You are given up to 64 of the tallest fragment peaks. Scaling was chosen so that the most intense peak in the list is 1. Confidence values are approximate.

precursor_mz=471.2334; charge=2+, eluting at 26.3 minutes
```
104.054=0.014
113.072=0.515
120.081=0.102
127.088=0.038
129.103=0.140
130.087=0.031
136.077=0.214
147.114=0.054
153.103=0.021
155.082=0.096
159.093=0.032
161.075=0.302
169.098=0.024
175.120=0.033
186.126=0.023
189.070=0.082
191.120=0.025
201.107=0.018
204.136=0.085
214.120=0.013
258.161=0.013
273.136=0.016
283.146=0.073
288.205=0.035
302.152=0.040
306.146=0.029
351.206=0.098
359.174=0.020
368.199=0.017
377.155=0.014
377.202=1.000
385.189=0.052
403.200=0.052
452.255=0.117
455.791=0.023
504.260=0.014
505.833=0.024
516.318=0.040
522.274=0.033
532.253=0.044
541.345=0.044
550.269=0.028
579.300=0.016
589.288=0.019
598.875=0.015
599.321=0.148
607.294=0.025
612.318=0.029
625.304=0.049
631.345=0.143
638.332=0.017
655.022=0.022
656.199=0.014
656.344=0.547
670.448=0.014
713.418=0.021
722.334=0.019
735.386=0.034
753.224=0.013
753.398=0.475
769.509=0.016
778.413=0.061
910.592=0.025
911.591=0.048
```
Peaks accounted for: y1 = 147.114 | y2 = 204.136 | y3 = 351.206 | y4 = 452.255 | y5 = 599.321 | y6 = 656.344 | y7 = 753.398 | y7^2 = 377.202 | b2 = 189.070 | y1-18 = 129.103 | y1-17 = 130.087 | y2-18 = 186.126 | y6-18 = 638.332 | y7-18 = 735.386 | y7-18^2 = 368.199 | a2 = 161.075 | internal-PG-28 = 127.088 | internal-PG = 155.082 | internal-PGF = 302.152 | internal-GFT = 306.146 | internal-PGFT = 403.200 | internal-PGFTF = 550.269 | internal-PGFTFG = 607.294 | Imm-M = 104.054 | Imm-F = 120.081
Assignment: GMPGFTFGK (firm, 99%)
PTMs: none | Chemical formula: C44H64N10O11S | Monoisotopic mass: 940.4477 Da | Backbone bonds with an ion: 7 of 8 | Protein's organism: Acididesulfobacillus acetoxydans | Measured neutral mass: 940.452 Da | Residues whose order the peaks leave open: G1-M2

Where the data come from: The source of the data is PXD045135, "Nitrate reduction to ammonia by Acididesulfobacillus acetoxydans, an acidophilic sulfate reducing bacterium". Species sampled: Acididesulfobacillus acetoxydans. Sample conditions: strain: DSM 29876; material: cells; medium: anoxic basal medium with glycerol and yeast extract; time: mid-exponential phase; treatment: nitrate as electron acceptor (20 mM nitrate). Protease used: trypsin. Peptides were fragmented with HCD and the spectra were recorded on Orbitrap Exploris 480.